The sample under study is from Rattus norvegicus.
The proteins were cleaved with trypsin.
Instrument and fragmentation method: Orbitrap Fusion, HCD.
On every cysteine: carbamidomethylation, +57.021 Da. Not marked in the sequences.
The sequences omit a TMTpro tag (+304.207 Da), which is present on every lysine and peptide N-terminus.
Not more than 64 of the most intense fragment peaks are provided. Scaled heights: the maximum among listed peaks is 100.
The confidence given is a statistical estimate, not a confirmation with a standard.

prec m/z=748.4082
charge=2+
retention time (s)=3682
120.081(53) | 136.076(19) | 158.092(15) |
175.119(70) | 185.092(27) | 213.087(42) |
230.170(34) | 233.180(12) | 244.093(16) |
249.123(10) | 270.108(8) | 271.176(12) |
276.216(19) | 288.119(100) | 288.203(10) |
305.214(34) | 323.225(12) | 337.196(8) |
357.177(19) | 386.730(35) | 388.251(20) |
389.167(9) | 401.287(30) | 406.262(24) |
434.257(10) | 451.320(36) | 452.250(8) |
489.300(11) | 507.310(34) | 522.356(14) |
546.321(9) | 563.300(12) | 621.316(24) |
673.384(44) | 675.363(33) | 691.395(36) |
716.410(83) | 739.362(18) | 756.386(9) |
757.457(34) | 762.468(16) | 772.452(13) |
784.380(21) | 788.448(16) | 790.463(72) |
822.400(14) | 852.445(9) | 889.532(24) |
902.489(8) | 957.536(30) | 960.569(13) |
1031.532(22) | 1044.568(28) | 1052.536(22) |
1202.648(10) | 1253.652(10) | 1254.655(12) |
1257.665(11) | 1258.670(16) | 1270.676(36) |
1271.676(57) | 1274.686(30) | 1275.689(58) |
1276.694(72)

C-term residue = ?
Residue: arginine (R).

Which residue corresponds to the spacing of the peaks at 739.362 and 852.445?
The spacing comes out at 113.083. That corresponds to leucine or isoleucine (L/I), residue mass 113.084.

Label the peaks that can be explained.
| m/z | ion |
|---|---|
| 175.119 | y1 +R |
| 288.203 | y2 +I |
| 401.287 | y3 +I |
| 757.457 | y6 +INE |
| 957.536 | y8 +AE |
| 1044.568 | y9 +S |
| 452.250 | b1 +M(+15.99) |
| 739.362 | b4 +SAE |
| 852.445 | b5 +I |
| 158.092 | y1-NH3 |
| 271.176 | y2-NH3 |
| 546.321 | b3-CH4SO |
| 675.363 | b4-CH4SO |
| 788.448 | b5-CH4SO |
| 902.489 | b6-CH4SO |
| 1031.532 | b7-CH4SO |
| 716.410 | p-CH4SO^2+ |
| 305.214 | whole tag |

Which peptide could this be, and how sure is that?
M(+15.99)SAEINEIIR
Confidence in the match: firm, 99%